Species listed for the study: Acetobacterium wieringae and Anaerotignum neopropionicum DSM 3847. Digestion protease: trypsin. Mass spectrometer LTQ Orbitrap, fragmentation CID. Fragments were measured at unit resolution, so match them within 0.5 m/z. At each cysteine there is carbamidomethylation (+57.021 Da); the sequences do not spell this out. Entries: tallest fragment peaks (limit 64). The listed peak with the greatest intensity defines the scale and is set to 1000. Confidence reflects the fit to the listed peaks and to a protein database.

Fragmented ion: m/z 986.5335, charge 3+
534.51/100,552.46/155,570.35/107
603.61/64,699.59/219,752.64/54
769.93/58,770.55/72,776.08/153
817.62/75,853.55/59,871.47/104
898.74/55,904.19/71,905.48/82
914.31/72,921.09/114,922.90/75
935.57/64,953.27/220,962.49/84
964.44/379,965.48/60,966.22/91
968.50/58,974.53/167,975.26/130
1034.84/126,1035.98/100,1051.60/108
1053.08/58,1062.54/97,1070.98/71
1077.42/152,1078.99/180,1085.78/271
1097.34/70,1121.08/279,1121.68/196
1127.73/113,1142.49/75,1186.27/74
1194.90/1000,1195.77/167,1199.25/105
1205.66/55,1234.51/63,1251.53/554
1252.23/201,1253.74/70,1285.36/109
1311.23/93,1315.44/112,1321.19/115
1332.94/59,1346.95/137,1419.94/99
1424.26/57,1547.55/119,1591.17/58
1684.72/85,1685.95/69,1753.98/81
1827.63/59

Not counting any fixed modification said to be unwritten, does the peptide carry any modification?
Negative.

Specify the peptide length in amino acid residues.
27 residues.

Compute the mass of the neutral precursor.
Neutral mass = 3 × (m/z − 1.00728) = 2956.579 Da.

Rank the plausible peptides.
1. EAQKIFATYTQEQVDKIFLAAATAATK 90%

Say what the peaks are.
570.35: b5, 769.93: b13²⁺, 904.19: b25³⁺, 953.27: y18²⁺, 964.44: y10, 965.48: y10 13C, 1034.84: y19²⁺, 1062.54: b18-NH3²⁺ or b18-H2O²⁺, 1070.98: b18²⁺, 1077.42: y11, 1085.78: y20²⁺, 1121.08: y21²⁺, 1127.73: b19²⁺, 1194.90: y22²⁺, 1205.66: y12, 1234.51: b22²⁺, 1251.53: y23²⁺, 1311.23: b24-H2O²⁺, 1315.44: y24²⁺, 1419.94: y14, 1547.55: y15

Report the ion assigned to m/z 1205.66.
Assignment for m/z 1205.66: y12, i.e. the last 12 residues (KIFLAAATAATK), charge 1+.

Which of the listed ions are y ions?
y10, y11, y12, y14, y15, y18, y19, y20, y21, y22, y23 and y24.

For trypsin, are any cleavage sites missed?
2, namely after K4 and K16.

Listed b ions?
b5, b13, b18, b19, b22 and b25.